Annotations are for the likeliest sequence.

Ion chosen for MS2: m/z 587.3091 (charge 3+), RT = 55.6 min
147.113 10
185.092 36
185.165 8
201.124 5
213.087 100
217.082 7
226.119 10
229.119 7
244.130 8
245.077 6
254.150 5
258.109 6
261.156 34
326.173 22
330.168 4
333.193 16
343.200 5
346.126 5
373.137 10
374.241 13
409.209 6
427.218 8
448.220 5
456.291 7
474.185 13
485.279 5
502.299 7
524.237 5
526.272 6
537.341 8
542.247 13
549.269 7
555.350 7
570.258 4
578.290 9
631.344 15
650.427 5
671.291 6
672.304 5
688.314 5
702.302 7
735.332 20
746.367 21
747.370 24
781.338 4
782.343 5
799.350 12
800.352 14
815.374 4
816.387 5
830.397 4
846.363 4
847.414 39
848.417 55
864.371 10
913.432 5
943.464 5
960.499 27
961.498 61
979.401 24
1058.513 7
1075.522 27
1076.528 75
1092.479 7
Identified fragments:
147.113 y1
333.193 y2
448.220 y3
549.269 y4
735.332 y6
864.371 y7
979.401 y8
1092.479 y9
555.350 b6
846.363 y7-H2O
537.341 b6-H2O
650.427 b7-H2O
185.165 a2
Best hit: VLGTLALLDEGETDWK (90%)
Mods: none | Molecular formula: C79H126N18O27 | Monoisotopic mass: 1758.9040 Da | Precursor mass error: +0.8 ppm | Matched intensity: 14% | Bond coverage: 9 of 15 | Source protein: Uncharacterized protein (I4F81_012472, A0ACC3CIR9) | Protein positions: 206-221 | Precursor neutral mass: 1758.905 Da | Residues whose order the peaks leave open: V1-A6, G11-E12

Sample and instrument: The analysed material came from Pyropia haitanensis. Sample conditions: material: thalli; treatment: desiccation to 5% relative water content. Proteolysis: trypsin. The instrument was Orbitrap Fusion Lumos, and the fragmentation method was HCD.